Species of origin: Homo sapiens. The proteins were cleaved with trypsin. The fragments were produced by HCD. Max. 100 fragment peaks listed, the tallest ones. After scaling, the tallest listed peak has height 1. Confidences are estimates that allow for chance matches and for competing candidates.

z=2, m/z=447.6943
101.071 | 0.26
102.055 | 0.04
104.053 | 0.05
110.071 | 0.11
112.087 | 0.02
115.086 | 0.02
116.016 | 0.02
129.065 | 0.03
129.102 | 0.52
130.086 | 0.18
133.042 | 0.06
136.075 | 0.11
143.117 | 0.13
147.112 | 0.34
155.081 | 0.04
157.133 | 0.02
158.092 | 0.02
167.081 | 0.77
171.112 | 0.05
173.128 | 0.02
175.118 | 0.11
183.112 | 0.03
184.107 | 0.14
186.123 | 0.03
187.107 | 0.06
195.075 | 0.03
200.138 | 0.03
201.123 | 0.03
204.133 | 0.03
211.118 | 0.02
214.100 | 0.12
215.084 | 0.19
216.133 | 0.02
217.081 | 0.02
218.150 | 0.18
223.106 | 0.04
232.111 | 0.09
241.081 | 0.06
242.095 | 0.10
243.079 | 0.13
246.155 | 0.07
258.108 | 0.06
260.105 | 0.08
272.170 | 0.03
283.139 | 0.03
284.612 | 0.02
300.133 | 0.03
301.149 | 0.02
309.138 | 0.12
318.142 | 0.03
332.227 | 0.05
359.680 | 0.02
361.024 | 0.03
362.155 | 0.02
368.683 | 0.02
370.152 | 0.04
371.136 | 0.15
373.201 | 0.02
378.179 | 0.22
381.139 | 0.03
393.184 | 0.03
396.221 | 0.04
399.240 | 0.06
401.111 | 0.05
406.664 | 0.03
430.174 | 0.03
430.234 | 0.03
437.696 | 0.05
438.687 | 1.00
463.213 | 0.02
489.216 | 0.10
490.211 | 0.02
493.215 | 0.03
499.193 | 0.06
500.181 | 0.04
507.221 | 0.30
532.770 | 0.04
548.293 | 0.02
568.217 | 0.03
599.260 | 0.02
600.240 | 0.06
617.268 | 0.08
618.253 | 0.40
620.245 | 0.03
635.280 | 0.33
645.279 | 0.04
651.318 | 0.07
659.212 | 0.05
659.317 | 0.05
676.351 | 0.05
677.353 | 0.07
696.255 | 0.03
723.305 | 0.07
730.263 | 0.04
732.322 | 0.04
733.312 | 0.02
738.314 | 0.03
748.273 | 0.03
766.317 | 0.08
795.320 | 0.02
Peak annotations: a1 (101.07), E immonium (102.06), M immonium (104.05), y1-H2O (129.10), y1-NH3 (130.09), C(cam) immonium (133.04), y1 (147.11), y2-H2O (200.14), y2-NH3 (201.12), y2 (218.15), a2 (232.11), b2-H2O (242.10), b2-NH3 (243.08), int QE (258.11), b2 (260.11), y5-H2O++ (309.14), y5++ (318.14), b3-H2O (370.15), b3-NH3 (371.14), y3 (378.18), prec-H2O++ (438.69), b4-H2O (499.19), b4-NH3 (500.18), y4 (507.22), y5-H2O (617.27), y5-NH3 (618.25), y5 (635.28), b6-H2O (730.26), b6 (748.27), y6 (766.32)
Rank 1: QMQEC[Carbamidomethyl]AK
Certainty: high
Modified residues: carbamidomethylation on C5
Chemical formula: C34H59N11O13S2
Calculated mass: 893.3735 Da
Cleavages seen: 6 of 6
Observed mass: 893.374 Da